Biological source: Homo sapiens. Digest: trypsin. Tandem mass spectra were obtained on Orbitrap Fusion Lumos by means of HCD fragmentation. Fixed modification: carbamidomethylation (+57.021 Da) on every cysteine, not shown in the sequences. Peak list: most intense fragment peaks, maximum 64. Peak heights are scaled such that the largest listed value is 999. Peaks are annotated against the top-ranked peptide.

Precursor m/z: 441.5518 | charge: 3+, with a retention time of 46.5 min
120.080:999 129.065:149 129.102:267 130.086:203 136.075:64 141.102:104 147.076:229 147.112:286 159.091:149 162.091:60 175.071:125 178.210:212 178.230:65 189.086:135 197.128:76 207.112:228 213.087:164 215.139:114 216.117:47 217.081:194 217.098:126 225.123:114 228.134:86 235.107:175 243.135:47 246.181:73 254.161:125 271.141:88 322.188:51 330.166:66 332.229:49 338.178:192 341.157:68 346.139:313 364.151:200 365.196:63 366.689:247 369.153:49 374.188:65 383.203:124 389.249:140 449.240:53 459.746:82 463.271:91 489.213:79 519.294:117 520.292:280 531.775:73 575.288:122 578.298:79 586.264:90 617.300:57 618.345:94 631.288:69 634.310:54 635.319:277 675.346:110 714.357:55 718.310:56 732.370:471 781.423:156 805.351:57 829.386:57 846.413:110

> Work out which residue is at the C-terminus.
Lysine, written K.

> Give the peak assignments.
{"147.112": "y1 +K", "389.249": "y2 +K[GG]", "520.292": "y3 +M", "635.319": "y4 +D", "732.370": "y5 +P", "366.689": "y5++", "846.413": "y6 +N", "235.107": "b2 +FS", "364.151": "b3 +E", "129.102": "y1-H2O", "130.086": "y1-NH3", "617.300": "y4-H2O", "714.357": "y5-H2O", "829.386": "y6-NH3", "217.098": "b2-H2O", "346.139": "b3-H2O", "207.112": "a2", "189.086": "internal-SE-CO", "213.087": "internal-PD", "215.139": "internal-EI-CO", "217.081": "internal-SE", "225.123": "internal-EI-H2O", "228.134": "internal-IN", "243.135": "internal-EI", "330.166": "internal-SEI", "374.188": "internal-MK[GG]", "489.213": "internal-DMK[GG]", "586.264": "internal-PDMK[GG]", "120.080": "imm(F)"}

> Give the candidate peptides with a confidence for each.
FSEINPDMK[GG]K, probability 99%

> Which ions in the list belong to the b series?
b2 and b3.

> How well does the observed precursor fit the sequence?
The calculated value is m/z 441.5518, and the resulting error is 0.0 ppm.

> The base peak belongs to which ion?
m/z 120.080 is assigned as imm(F), that is, the immonium ion of phenylalanine.